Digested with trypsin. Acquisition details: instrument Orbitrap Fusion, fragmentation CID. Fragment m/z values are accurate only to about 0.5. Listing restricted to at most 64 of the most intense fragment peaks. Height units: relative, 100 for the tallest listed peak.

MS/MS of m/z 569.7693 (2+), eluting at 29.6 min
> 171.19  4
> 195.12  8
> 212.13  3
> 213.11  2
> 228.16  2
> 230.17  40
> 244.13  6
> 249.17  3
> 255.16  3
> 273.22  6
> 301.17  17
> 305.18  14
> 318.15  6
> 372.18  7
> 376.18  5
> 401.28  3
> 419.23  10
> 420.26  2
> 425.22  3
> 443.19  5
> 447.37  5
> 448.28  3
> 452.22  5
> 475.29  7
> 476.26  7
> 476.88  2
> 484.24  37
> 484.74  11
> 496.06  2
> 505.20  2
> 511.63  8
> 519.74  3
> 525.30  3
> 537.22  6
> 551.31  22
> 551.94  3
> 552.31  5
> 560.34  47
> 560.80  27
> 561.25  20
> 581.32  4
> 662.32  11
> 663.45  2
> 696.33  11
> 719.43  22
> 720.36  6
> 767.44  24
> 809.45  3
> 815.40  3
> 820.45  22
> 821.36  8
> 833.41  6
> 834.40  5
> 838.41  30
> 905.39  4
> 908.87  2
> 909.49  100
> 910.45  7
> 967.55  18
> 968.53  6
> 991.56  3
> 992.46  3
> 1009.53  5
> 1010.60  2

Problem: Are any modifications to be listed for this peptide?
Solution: No reportable modification.

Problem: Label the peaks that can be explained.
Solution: b2-H2O at 212.13; b2 at 230.17; a3 at 273.22; b3 at 301.17; y3 at 305.18; b4 at 372.18; b5-H2O at 425.22; b5 at 443.19; y4 at 452.22; precursor-H2O²⁺ at 560.34; y5 at 581.32; y6 at 696.33; y7 at 767.44; y8-H2O at 820.45; b8 at 834.40; y8 at 838.41; b9 at 905.39; y9 at 909.49; y9 iso1 at 910.45; b10 at 992.46

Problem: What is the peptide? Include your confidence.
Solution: {"TQAAADEFASK": "99%"}